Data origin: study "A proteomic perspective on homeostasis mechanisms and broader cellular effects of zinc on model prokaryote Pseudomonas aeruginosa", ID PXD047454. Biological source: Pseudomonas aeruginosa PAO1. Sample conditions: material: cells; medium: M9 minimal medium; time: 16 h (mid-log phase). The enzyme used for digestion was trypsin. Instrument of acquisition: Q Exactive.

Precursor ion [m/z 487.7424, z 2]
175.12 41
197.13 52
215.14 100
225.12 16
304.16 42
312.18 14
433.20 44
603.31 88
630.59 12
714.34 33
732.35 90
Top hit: EIEGLEER (prob. 0.99)
Mods: none | Formula: C40H67N11O17 | Share of listed intensity explained: 85% | Backbone bonds with an ion: 5 of 7 | Source protein: Chromosomal replication initiator protein DnaA (dnaA, Q9I7C5) | Residues: 321-328 | Precursor neutral mass: 973.470 Da | Stretches of unproven order: E1-I2, G4-L5
Annotation:
ion	m/z
a(2)	215.14
y(6)	732.35
y(5)	603.31
y(3)	433.20
y(2)	304.16
y(1)	175.12
y(6)-H2O	714.34
b(2)-H2O	225.12